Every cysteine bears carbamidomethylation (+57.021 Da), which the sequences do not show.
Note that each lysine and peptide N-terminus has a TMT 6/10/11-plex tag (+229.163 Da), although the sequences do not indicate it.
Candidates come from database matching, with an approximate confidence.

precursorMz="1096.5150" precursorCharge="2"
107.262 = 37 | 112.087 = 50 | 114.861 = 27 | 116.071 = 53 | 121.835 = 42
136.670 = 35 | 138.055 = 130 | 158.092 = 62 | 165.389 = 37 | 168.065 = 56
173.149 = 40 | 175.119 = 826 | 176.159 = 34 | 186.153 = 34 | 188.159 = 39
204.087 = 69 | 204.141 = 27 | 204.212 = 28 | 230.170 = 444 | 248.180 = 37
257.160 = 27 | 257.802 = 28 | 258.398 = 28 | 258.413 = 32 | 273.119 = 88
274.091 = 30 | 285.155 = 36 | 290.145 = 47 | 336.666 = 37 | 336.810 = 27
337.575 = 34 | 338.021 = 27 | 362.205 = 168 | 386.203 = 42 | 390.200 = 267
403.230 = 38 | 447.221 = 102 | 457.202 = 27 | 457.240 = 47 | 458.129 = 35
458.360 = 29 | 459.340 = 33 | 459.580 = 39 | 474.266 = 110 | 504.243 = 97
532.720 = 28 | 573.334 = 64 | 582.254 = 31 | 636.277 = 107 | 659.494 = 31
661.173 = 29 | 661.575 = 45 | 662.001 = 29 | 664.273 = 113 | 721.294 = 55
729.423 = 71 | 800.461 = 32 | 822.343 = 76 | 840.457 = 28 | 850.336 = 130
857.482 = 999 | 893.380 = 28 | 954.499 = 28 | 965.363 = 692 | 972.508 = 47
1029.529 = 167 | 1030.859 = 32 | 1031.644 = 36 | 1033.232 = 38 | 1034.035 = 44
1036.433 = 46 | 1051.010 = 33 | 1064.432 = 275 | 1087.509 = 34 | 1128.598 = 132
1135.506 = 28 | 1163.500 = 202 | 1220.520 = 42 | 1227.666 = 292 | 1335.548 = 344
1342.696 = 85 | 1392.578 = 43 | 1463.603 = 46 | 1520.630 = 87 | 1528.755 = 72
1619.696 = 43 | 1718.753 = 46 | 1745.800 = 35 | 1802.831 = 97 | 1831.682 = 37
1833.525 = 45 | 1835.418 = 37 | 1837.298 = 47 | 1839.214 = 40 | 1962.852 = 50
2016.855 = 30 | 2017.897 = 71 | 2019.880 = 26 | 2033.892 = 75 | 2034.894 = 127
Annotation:
y1+: 175.119
y2+: 290.145
y3+: 403.230
y4+: 474.266
y5+: 573.334
y7+: 729.423
y8+: 800.461
y9+: 857.482
y10+: 972.508
y11+: 1029.529
y12+: 1128.598
y13+: 1227.666
y14+: 1342.696
y16+: 1528.755
y18+: 1745.800
y19+: 1802.831
b1+: 390.200
b2+: 447.221
b3+: 504.243
b4+: 664.273
b5+: 721.294
b6+: 850.336
b7+: 965.363
b8+: 1064.432
b9+: 1163.500
b10+: 1220.520
b11+: 1335.548
b12+: 1392.578
b13+: 1463.603
b14+: 1520.630
b15+: 1619.696
b16+: 1718.753
b19+: 2017.897
y1-NH3+: 158.092
y2-NH3+: 273.119
y3-NH3+: 386.203
y4-NH3+: 457.240
y9-NH3+: 840.457
y10-H2O+: 954.499
a1+: 362.205
a4+: 636.277
a6+: 822.343
a8+: 1036.433
a9+: 1135.506
p-H2O++: 1087.509
internal GAGV: 285.155
imm R-NH3: 112.087
cleaved tag: 230.170
Plausible peptides:
#1 CGGCGEDVVGDGAGVVALDR (99%)
Mods: only the fixed ones
Mass error: -2.1 ppm
Intensity explained: 77%
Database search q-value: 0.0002
Residues whose order the peaks leave open: none

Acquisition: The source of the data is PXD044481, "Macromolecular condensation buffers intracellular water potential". The specimen is from Mus musculus. The sample: material: primary lung fibroblasts; tmt channels: control, hypoosmotic, hyperosmotic, low temperature, high temperature (duplicates) mixed in one run. Cleaved with trypsin. These are HCD spectra acquired on Q Exactive.